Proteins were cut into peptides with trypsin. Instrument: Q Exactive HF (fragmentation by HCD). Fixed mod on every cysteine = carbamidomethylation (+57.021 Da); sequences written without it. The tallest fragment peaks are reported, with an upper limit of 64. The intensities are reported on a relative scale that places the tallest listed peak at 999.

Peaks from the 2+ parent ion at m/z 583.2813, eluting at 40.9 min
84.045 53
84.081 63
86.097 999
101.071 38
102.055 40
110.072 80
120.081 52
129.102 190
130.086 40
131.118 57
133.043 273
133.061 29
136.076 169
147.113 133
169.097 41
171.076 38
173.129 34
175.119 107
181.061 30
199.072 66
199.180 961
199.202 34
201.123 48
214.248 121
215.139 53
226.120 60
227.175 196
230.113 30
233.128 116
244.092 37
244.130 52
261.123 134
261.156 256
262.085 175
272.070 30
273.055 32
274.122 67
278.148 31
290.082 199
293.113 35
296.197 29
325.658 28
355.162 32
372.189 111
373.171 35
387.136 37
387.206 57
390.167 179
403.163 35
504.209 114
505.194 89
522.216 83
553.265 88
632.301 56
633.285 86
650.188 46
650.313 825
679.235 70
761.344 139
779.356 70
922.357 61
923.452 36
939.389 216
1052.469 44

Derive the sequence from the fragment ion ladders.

The 2+ precursor ion, m/z 583.2813, has neutral mass 1164.548 Da.

y ions, from the C-terminus, starting at water plus a proton (19.018):
y1 147.113: +128.095 = K
y2 261.156: +114.043 = N
y4 553.265: +292.109 = a mass that would fit E + Y
y5 650.313: +97.048 = P
y6 779.356: +129.043 = E
y7 939.389: +160.033 = C(+57.02)
y8 1052.469: +113.080 = L/I
Spacing between the final y ion and MH+: 113.09 = L/I

b series, read from the N-terminus, starting from a proton (1.007):
b2 227.175: +226.168 = a mass that would fit L/I + L/I
b3 387.206: +160.031 = C(+57.02)

Result: LLCEP{292.109}NK, incomplete where a mass is shown. Any L could be I.

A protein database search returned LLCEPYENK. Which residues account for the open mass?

- YE: calculated 292.106, observed 292.109
Total: 1164.549 Da calculated, 1164.548 Da from the precursor.

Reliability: firm, 99%
Annotated peaks: [(84.045, "Imm-E-H2O"), (84.081, "Imm-K-NH3"), (86.097, "Imm-L/I"), (102.055, "Imm-E"), (129.102, "y1-H2O"), (130.086, "y1-NH3"), (133.043, "Imm-C(cam)"), (136.076, "Imm-Y"), (147.113, "y1"), (199.180, "a2"), (227.175, "b2"), (233.128, "internal PY-CO"), (244.092, "internal EN"), (244.130, "y2-NH3"), (261.123, "internal PY"), (261.156, "y2"), (262.085, "internal CE-CO"), (272.070, "internal CE-H2O"), (274.122, "internal LC"), (290.082, "internal CE"), (293.113, "internal YE"), (325.658, "y5²⁺"), (372.189, "y3-H2O"), (373.171, "y3-NH3"), (387.136, "internal CEP"), (387.206, "b3"), (390.167, "internal EPY"), (403.163, "internal LCE"), (504.209, "internal PYEN"), (553.265, "y4"), (632.301, "y5-H2O"), (633.285, "y5-NH3"), (650.313, "y5"), (761.344, "y6-H2O"), (779.356, "y6"), (922.357, "y7-NH3"), (939.389, "y7"), (1052.469, "y8")]